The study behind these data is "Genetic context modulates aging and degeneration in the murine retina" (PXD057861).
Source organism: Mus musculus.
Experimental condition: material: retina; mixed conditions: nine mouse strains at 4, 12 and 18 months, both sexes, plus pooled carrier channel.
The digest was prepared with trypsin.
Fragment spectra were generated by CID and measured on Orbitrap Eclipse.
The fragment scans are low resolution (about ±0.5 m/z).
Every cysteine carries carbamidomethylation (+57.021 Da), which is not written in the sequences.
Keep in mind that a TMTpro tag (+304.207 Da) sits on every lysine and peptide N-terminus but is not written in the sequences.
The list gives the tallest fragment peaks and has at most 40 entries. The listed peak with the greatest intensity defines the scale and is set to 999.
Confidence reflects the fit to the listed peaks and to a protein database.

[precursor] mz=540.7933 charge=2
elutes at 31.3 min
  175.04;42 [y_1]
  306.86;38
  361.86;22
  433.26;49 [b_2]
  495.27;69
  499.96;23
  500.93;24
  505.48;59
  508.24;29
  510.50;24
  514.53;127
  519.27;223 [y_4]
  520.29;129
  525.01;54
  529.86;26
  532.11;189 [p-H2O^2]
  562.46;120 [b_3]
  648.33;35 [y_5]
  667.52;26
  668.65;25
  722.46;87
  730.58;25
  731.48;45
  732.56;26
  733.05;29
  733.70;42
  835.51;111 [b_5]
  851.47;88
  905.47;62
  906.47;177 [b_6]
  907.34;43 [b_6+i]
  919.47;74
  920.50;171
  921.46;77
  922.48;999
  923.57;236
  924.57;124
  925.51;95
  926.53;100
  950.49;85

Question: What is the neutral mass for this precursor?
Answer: Computed: 1079.572 Da. Method: (m/z − 1.00728) × 2.

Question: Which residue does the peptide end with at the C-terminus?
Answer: Arginine, i.e. R.

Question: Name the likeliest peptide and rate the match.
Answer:
1) GAEICAR | 0.95

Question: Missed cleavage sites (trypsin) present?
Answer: No, none.

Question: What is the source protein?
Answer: Pyruvate dehydrogenase E1 component subunit beta, mitochondrial (Pdhb, Q9D051), residues 302 to 308.